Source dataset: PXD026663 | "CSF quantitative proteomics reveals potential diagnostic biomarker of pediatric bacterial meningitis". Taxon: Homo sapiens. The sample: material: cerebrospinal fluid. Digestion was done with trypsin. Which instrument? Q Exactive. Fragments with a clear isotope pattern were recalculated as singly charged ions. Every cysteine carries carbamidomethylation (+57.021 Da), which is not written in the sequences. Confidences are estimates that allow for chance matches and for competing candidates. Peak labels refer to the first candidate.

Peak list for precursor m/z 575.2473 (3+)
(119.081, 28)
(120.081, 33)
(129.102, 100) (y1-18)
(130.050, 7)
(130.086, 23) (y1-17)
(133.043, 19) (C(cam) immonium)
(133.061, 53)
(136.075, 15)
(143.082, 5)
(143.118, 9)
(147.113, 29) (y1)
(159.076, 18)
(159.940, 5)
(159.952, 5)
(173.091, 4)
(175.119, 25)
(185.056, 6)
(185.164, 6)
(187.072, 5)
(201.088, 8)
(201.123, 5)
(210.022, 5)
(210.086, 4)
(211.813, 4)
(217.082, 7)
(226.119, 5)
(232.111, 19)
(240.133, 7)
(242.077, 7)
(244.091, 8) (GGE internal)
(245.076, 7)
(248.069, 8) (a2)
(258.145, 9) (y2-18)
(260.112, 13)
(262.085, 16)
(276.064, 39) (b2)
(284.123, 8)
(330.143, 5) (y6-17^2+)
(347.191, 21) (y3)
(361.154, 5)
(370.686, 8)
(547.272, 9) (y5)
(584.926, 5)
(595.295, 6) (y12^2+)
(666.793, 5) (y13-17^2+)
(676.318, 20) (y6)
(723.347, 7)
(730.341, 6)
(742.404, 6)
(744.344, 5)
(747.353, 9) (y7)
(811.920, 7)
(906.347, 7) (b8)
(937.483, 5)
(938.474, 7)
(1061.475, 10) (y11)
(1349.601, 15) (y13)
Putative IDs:
* DCVCKGGEAAEAEAEK | 0.99
Modifications: only the fixed ones | Monoisotopic mass: 1722.7189 Da | Share of listed intensity explained: 46% | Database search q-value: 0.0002 | Precursor neutral mass: 1722.720 Da